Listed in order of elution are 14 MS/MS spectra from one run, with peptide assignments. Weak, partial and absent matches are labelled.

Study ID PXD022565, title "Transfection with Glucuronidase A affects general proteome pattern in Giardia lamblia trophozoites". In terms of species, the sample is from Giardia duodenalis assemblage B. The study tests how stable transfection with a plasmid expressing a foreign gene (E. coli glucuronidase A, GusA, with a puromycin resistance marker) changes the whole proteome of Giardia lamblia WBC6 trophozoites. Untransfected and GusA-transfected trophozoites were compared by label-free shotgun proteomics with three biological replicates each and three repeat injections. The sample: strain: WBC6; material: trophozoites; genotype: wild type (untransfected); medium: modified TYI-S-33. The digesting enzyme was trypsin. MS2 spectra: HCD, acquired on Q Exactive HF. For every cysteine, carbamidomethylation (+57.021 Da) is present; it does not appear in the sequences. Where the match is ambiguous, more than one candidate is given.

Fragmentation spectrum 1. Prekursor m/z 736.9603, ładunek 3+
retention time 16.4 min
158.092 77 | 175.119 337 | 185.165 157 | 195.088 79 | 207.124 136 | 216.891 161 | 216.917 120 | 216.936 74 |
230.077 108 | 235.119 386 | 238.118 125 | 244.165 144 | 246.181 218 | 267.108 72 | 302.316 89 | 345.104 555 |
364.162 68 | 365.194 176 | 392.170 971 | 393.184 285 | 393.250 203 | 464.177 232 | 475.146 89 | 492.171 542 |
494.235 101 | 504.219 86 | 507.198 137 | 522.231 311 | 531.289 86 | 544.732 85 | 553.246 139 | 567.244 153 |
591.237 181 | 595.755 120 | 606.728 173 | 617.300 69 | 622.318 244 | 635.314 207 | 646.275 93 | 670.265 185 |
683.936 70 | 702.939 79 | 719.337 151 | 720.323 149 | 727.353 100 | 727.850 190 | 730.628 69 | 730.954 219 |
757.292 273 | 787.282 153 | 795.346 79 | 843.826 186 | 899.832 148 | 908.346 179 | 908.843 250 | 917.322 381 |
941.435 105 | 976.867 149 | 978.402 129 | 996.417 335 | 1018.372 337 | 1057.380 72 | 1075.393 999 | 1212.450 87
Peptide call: TGPHEICSNHGTCSYDGCR selected as M+1, 99%
PTMs: only the fixed ones; Calculated mass: 2206.8579 Da; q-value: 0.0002
Fragment annotation:
158.09,y1-NH3
175.12,y1
195.09,int. HG
207.12,int. PH-CO
235.12,int. PH
238.12,b3-H2O
267.11,int. HE
364.16,int. PHE
365.19,a4
392.17,y3
393.18,b4
494.24,a5
504.22,b5-H2O
507.20,y4
522.23,b5
567.24,b10^2
595.76,b11^2
606.73,y10^2
617.30,b6-H2O
635.31,b6
646.28,b12^2
670.27,y5
683.94,y17^3
702.94,y18^3
730.63,precursor-H2O^3
730.95,precursor-NH3^3
757.29,y6
787.28,y13^2
795.35,b7
843.83,y14^2
908.35,y15^2
908.84,b16^2
917.32,y7
976.87,y16^2
978.40,b9-H2O
996.42,b9
1018.37,y8
1057.38,y9-H2O
1075.39,y9
1212.45,y10

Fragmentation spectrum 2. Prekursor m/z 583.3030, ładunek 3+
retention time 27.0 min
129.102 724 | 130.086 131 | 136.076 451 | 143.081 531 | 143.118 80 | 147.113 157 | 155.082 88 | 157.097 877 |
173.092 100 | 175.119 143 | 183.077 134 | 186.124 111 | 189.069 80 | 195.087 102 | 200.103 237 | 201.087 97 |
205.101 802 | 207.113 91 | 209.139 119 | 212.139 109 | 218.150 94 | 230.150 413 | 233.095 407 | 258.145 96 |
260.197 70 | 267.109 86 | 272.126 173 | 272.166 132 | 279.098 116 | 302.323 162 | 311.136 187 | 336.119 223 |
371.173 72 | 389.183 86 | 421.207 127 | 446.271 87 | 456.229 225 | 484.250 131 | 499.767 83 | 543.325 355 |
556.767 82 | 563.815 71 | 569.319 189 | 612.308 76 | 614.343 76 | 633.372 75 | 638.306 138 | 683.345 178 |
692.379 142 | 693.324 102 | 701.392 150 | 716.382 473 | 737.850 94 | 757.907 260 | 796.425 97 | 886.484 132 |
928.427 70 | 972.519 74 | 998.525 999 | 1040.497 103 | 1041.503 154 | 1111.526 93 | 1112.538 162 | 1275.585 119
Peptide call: TMMGVTKPAESAPGTIR selected as M+1, 99%
PTMs: none; Calculated mass: 1745.8804 Da; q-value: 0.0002
Fragment annotation:
175.12,y1
186.12,y3-H2O^2
205.10,a2
233.10,b2
258.15,int. GVT
272.17,y5^2
389.18,int. MGVT
446.27,y4
499.77,y10^2
543.33,y5
563.82,y11^2
614.34,y12^2
692.38,y14^2
701.39,y7
757.91,y15^2
998.53,y10

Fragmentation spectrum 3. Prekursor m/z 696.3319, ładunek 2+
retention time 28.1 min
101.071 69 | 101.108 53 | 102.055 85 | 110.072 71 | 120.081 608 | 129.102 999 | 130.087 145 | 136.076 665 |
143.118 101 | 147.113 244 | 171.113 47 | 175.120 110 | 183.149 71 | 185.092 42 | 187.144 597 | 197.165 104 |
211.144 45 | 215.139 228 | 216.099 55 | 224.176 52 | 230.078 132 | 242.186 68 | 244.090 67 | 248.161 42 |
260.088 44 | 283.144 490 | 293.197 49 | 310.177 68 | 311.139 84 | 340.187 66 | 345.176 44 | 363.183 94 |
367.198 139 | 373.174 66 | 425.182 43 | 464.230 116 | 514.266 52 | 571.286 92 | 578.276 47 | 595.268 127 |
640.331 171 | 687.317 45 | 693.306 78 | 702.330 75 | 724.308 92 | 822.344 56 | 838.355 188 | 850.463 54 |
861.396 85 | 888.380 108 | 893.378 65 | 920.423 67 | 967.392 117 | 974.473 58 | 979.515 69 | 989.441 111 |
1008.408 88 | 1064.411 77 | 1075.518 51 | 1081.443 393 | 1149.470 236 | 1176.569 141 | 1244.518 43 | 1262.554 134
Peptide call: KLCTGEMGFGYK selected as M+1, 99%
PTMs: only the fixed ones; Calculated mass: 1389.6421 Da; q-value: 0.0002
Fragment annotation:
101.11,a1
102.06,immonium E
120.08,immonium F
129.10,y1-H2O
130.09,y1-NH3
136.08,immonium Y
147.11,y1
224.18,b2-H2O
242.19,b2
310.18,y2
367.20,y3
425.18,int. GFGY
514.27,y4
571.29,y5
687.32,precursor-NH3^2
702.33,y6
989.44,y9
1149.47,y10
1262.55,y11

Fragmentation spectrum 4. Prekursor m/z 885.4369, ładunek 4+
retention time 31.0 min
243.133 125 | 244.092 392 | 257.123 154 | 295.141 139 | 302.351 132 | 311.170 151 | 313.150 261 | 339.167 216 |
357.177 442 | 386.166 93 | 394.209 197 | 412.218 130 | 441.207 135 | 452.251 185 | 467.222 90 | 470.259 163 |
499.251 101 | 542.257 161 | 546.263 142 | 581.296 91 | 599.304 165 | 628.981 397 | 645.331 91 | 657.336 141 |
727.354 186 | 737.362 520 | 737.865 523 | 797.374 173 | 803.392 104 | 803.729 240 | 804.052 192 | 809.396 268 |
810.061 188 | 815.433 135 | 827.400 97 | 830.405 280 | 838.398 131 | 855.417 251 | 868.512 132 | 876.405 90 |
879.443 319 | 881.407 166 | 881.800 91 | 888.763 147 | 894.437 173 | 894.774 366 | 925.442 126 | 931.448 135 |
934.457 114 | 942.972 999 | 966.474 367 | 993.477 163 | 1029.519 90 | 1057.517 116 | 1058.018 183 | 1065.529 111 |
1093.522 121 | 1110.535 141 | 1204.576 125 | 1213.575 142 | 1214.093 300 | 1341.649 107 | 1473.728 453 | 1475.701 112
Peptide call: ENILEQQPSAPNTGATPQSVPSSHVSPHVAQGDR selected as M+3, 80%; or ENILEQQPSAPN[Deamidated]TGATPQSVPSSHVSPHVAQGDR selected as M+2, 20%
Fragment annotation (first sequence):
243.13,int. LE
244.09,b2
257.12,int. QQ
295.14,int. QPS-H2O
313.15,int. QPS
339.17,b3-H2O
357.18,b3
386.17,int. EQQ
412.22,int. PQSV
441.21,int. QQPS
452.25,b4-H2O
467.22,int. PSAPN
470.26,b4
499.25,int. LEQQ
542.26,int. PNTGAT
546.26,y5
581.30,b5-H2O
599.30,b5
628.98,y18^3
645.33,y6
727.35,b6
737.36,y14^2
737.87,y14^2 M+1
809.40,y24^3
830.41,y16^2
838.40,b7-NH3
855.42,b7
879.44,y8
894.44,y17^2
934.46,b8-H2O
942.97,y18^2
966.47,y9
993.48,y19^2
1057.52,y21^2
1058.02,y21^2 M+1
1065.53,y10
1093.52,b10-NH3
1110.54,b10
1204.58,y24-H2O^2
1213.58,y24^2
1473.73,y14

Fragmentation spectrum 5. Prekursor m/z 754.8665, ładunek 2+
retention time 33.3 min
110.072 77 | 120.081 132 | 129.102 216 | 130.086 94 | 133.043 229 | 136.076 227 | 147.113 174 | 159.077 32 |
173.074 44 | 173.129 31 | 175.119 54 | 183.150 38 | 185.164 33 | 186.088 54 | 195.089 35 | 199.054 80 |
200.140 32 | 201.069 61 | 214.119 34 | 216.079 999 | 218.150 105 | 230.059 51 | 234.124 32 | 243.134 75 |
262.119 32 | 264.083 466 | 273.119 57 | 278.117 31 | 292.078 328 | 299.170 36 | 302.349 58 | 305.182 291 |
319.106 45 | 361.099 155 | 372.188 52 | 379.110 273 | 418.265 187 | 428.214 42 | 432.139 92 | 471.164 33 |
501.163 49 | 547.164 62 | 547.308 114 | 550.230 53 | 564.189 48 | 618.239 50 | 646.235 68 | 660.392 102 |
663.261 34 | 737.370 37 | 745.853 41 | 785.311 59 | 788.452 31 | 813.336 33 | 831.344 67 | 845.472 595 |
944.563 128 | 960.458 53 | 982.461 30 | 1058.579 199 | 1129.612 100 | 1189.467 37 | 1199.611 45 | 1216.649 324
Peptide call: CMSANVGQLEISAK selected as M+1, 99%
PTMs: only the fixed ones; Calculated mass: 1506.7170 Da; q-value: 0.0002
Fragment annotation:
129.10,y1-H2O
130.09,y1-NH3
133.04,a1
147.11,y1
159.08,int. SA
186.09,int. AN
200.14,y2-H2O
214.12,int. NV
218.15,y2
243.13,int. LE
264.08,a2
273.12,int. SAN
292.08,b2
299.17,int. GQL
305.18,y3
361.10,b3-H2O
372.19,int. SANV
379.11,b3
418.27,y4
428.21,int. GQLE
432.14,b4-H2O
547.16,b5-NH3
547.31,y5
564.19,b5
646.24,b6-NH3
660.39,y6
663.26,b6
745.85,precursor-NH3^2
788.45,y7
845.47,y8
1058.58,y10
1129.61,y11
1216.65,y12

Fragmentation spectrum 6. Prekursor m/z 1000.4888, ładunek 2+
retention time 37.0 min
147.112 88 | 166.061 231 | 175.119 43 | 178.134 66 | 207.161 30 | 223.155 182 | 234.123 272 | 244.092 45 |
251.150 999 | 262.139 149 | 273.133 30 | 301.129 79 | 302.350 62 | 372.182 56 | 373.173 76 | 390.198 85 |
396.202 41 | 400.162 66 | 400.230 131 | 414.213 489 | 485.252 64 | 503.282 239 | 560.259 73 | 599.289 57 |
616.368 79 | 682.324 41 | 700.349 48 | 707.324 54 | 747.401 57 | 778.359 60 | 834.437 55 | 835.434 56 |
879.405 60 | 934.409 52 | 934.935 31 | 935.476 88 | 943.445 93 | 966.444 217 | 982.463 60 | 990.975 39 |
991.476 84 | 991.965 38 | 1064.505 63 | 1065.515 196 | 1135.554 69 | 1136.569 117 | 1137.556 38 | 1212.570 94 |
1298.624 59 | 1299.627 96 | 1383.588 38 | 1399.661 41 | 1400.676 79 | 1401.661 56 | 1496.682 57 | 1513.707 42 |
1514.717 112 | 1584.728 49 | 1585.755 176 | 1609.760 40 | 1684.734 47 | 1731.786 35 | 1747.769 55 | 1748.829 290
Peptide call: LHYANTYAETSMILQDK selected as M+2, 99%
PTMs: none; Calculated mass: 1996.9564 Da; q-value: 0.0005
Fragment annotation:
147.11,y1
223.16,a2
244.09,int. QD
251.15,b2
262.14,y2
273.13,int. HY-CO
301.13,int. HY
372.18,y3-H2O
373.17,y3-NH3
390.20,y3
396.20,b3-H2O
414.21,b3
485.25,b4
503.28,y4
599.29,b5
616.37,y5
682.32,b6-H2O
700.35,b6
747.40,y6
834.44,y7
835.43,y7 M+1
935.48,y8
990.98,precursor-NH3^2
991.48,precursor-NH3^2 M+1
1135.55,y10
1298.62,y11
1299.63,y11 M+1
1399.66,y12
1400.68,y12 M+1
1496.68,y13-NH3
1513.71,y13
1514.72,y13 M+1
1584.73,y14

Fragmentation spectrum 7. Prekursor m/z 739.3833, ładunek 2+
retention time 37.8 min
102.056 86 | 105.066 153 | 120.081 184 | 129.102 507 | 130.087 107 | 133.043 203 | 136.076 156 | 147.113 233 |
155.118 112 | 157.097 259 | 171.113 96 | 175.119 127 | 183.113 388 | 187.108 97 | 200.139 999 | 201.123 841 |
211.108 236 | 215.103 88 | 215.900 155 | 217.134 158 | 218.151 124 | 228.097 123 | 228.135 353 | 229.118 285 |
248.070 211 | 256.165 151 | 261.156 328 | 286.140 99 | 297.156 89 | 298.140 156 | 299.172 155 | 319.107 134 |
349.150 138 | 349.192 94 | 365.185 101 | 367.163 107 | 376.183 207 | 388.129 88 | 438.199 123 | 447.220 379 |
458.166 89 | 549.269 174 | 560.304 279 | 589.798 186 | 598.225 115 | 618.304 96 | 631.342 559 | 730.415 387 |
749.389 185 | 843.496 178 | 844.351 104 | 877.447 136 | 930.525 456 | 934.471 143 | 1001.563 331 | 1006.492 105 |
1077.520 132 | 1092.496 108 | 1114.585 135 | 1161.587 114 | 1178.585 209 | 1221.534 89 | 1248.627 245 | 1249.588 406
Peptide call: IGQPFGDNALVM[Oxidation]AK selected as M+1, 99%
PTMs: oxidation on M12; Calculated mass: 1475.7443 Da; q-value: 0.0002
Fragment annotation:
120.08,immonium F
129.10,y1-H2O
130.09,y1-NH3
147.11,y1
171.11,b2
200.14,y2-H2O
201.12,y2-NH3
218.15,y2
299.17,b3
365.19,y3
589.80,y11^2
631.34,y6-NH3
877.45,y8
934.47,y9
1114.59,y11-CH4SO
1178.59,y11

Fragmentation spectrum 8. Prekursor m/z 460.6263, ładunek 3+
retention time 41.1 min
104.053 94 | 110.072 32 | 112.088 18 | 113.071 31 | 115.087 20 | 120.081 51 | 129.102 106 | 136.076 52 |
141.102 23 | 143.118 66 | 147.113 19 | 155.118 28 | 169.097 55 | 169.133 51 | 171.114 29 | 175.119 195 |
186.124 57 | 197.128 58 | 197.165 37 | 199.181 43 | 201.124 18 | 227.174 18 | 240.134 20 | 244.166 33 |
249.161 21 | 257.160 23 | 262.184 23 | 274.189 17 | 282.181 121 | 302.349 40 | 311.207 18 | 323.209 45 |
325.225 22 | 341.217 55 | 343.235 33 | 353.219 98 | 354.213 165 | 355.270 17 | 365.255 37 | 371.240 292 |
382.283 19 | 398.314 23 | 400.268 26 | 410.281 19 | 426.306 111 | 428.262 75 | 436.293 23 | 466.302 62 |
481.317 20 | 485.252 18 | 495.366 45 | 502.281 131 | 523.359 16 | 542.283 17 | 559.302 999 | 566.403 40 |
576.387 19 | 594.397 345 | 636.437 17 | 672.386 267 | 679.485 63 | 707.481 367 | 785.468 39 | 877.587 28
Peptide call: KIIAPALIGMPVR selected as M+1, 99%
PTMs: none; Calculated mass: 1377.8530 Da; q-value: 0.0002
Fragment annotation:
104.05,immonium M
112.09,immonium R-NH3
141.10,int. AP-CO
143.12,int. IG-CO
169.10,int. AP
169.13,b3-H2O^2
171.11,int. IG
175.12,y1
186.12,y3^2
197.13,int. PV
199.18,int. II-CO
227.17,int. II
240.13,int. APA
257.16,y2-NH3
262.18,b5^2
274.19,y2
282.18,int. IAP
353.22,int. IAPA
354.21,y3-NH3
355.27,b3
371.24,y3
398.31,a4
426.31,b4
485.25,y4-NH3
495.37,a5
502.28,y4
523.36,b5
559.30,y5
566.40,a6
576.39,b6-H2O
594.40,b6
672.39,y6
679.49,a7
707.48,b7
785.47,y7
877.59,b9

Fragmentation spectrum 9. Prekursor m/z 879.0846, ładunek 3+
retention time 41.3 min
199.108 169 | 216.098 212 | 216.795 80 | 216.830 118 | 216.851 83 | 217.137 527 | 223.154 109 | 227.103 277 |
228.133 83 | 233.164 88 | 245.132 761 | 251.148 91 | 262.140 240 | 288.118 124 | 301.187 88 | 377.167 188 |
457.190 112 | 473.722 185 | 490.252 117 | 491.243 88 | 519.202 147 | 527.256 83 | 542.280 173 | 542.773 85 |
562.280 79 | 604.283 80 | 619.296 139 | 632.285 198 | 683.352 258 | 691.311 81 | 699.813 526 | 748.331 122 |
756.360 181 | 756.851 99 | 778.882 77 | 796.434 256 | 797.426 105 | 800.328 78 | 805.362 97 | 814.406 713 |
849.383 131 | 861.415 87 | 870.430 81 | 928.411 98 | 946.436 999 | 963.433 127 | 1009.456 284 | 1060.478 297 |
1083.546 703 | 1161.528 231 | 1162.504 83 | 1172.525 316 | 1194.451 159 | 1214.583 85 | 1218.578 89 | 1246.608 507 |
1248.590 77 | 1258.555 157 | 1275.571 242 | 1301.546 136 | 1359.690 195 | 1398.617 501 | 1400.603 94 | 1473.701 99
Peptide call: FIEHGVITADYLNTNPTEEIDDK selected as M+1, 85%; or FIEHGVITADYLN[Deamidated]TNPTEEIDDK, 5%
PTMs: none; Calculated mass: 2633.2497 Da; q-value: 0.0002
Fragment annotation (first sequence):
199.11,int. PT
216.10,int. NT
228.13,int. LN
233.16,a2
262.14,y2
288.12,int. TAD
377.17,y3
457.19,int. PTEE
473.72,y8^2
490.25,y4
527.26,b4
542.28,b10^2
619.30,y5
683.35,b6
748.33,y6
796.43,b7
849.38,y7
946.44,y8
1060.48,y9
1083.55,b10
1161.53,y10
1246.61,b11
1258.56,y11-NH3
1275.57,y11
1359.69,b12

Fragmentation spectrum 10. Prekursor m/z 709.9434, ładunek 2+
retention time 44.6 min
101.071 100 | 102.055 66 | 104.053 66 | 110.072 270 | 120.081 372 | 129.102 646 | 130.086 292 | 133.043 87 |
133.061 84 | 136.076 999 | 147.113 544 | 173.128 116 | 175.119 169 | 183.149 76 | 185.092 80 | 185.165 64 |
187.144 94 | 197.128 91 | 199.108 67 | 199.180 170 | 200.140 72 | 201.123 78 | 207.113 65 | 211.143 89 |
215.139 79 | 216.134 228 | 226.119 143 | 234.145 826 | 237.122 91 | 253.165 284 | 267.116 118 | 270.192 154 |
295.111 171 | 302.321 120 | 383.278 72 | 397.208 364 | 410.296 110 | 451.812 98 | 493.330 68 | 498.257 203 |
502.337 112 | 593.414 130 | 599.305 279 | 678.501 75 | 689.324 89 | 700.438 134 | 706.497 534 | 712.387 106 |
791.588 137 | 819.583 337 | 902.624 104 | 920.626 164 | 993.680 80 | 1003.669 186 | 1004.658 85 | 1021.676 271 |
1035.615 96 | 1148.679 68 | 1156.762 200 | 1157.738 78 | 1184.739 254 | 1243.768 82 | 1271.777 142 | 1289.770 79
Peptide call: IRLPLIITTYSK selected as M+1, 99%
PTMs: none; Calculated mass: 1416.8704 Da; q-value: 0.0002
Fragment annotation:
129.10,y1-H2O
130.09,y1-NH3
136.08,immonium Y
147.11,y1
183.15,int. LP-CO
187.14,int. IT-CO
197.13,int. IT-H2O
211.14,int. LP
215.14,int. IT
216.13,y2-H2O
234.15,y2
253.17,b2-NH3
270.19,b2
383.28,b3
397.21,y3
410.30,b7^2
451.81,b8-H2O^2
498.26,y4
502.34,b9-H2O^2
593.41,b5
599.31,y5
678.50,a6
700.44,precursor-H2O^2
706.50,b6
712.39,y6
791.59,a7
819.58,b7
902.62,b8-H2O
920.63,b8
993.68,a9
1003.67,b9-H2O
1004.66,b9-NH3
1021.68,b9
1035.62,y9
1184.74,b10
1271.78,b11

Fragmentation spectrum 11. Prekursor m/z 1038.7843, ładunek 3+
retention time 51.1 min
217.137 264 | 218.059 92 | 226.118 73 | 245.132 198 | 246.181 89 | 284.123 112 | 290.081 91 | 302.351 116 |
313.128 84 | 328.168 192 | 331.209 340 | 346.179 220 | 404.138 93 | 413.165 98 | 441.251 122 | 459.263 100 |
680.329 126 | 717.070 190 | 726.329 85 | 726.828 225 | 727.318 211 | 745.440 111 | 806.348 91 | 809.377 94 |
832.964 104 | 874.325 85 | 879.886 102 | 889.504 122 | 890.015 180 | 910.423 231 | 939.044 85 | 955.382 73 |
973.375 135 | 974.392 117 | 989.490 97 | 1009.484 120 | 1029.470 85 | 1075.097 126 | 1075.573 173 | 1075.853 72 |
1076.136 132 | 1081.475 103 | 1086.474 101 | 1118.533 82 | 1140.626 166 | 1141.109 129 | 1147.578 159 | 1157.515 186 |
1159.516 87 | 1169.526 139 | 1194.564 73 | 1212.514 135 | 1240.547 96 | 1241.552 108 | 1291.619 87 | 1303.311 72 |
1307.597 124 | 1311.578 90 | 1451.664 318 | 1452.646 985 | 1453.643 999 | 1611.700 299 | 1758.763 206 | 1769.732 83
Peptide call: ECPEGETAVLAWGCVPDACVTEYADGVR selected as M+3, 90%
PTMs: only the fixed ones; Calculated mass: 3110.3420 Da; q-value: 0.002
Fragment annotation:
284.12,int. PEG
290.08,b2
331.21,y3
404.14,int. WGC
413.17,int. PEGE
680.33,y6
726.83,y13^2
809.38,y7
874.33,b8
910.42,y8
955.38,b9-H2O
973.38,b9
1009.48,y9
1086.47,b10
1157.52,b11
1169.53,y10
1240.55,y11
1241.55,y11 M+1
1452.65,y13
1453.64,y13 M+1

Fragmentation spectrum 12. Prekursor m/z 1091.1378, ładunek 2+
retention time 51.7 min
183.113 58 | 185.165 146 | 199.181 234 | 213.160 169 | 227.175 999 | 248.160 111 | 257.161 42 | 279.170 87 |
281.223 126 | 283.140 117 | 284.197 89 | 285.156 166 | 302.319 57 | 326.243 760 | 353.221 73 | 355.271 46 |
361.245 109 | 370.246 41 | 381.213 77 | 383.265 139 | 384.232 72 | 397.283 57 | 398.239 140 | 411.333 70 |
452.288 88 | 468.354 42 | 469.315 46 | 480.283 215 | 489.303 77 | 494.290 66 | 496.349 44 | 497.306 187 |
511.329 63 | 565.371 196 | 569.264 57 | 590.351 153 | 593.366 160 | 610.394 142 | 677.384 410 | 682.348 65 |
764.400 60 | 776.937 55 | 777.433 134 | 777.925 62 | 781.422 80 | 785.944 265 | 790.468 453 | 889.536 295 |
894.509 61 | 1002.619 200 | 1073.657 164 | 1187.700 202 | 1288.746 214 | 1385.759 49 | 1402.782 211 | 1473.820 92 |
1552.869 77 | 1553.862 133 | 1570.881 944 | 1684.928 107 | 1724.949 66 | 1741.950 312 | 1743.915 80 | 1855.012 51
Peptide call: ILVIGNPANTNALVLSTQLTK selected as M+1, 99%
PTMs: none; Calculated mass: 2179.2576 Da; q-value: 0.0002
Fragment annotation:
185.17,int. LV-CO
199.18,a2
213.16,int. LV
227.18,b2
248.16,y2
283.14,int. NPA
284.20,int. ALV
285.16,int. IGN
326.24,b3
361.25,y3
383.27,int. LVIG
397.28,int. ALVL
398.24,int. NALV
468.35,a5
489.30,y4
496.35,b5
569.26,int. PANTNA
590.35,y5
593.37,b6-NH3
610.39,b6
677.38,y6
776.94,y15-H2O^2
777.43,y15-NH3^2
785.94,y15^2
790.47,y7
889.54,y8
1002.62,y9
1073.66,y10
1187.70,y11
1288.75,y12
1385.76,y13-NH3
1402.78,y13
1473.82,y14
1552.87,y15-H2O
1553.86,y15-NH3
1570.88,y15
1684.93,y16
1741.95,y17

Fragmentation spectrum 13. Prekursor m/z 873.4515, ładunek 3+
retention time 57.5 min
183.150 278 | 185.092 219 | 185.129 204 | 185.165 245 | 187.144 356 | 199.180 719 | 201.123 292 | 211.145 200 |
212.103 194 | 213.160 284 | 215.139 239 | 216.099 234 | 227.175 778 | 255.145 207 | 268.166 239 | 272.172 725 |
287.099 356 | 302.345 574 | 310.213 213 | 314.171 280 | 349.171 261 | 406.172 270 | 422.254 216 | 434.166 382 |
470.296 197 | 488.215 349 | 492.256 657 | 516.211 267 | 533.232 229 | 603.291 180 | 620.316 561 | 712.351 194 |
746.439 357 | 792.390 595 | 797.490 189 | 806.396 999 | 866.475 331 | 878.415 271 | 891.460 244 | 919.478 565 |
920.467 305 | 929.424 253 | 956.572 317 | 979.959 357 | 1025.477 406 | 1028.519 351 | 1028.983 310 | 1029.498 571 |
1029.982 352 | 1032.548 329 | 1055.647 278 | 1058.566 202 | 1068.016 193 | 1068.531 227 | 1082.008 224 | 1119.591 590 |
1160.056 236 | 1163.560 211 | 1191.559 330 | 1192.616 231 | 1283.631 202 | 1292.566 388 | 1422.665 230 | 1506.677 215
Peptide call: LLAPSPASLFLTLTSQN[Deamidated]SSGHDGSSK selected as M+2, 25%; or LLAPSPASLFLTLTSQ[Deamidated]NSSGHDGSSK selected as M+2, 15%; or anything else, 60%
Fragment annotation (first sequence):
199.18,a2
227.18,b2
1068.02,y21^2
1160.06,y23^2
1506.68,y15

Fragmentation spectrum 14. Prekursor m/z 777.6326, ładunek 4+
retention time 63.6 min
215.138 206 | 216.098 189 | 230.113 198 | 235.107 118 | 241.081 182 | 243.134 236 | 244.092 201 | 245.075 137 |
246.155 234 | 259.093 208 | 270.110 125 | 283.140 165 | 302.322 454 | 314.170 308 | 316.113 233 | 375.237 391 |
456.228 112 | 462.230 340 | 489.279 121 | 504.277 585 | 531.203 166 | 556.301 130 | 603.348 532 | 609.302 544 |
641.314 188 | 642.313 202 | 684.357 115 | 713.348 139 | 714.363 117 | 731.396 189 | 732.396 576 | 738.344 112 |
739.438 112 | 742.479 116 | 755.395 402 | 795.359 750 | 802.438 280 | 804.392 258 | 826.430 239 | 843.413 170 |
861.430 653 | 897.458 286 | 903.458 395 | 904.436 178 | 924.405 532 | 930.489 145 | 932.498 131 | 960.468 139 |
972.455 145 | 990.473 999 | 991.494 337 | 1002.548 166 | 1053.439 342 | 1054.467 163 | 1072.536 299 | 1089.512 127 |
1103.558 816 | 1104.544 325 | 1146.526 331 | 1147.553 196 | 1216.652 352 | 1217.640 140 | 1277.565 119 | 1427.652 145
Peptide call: IAELEQAAASQDEAYATQILEEEVESLR selected as M+1, 98%
PTMs: none; Calculated mass: 3105.4990 Da; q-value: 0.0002
Fragment annotation:
230.11,int. AAS
314.17,b3
316.11,int. DEA
375.24,y3
504.28,y4
556.30,b5
603.35,y5
684.36,b6
714.36,y12-H2O^2
732.40,y6
755.40,b7
826.43,b8
843.41,y7-H2O
861.43,y7
897.46,b9
972.46,y8-H2O
990.47,y8
1103.56,y9
1216.65,y10
1427.65,b14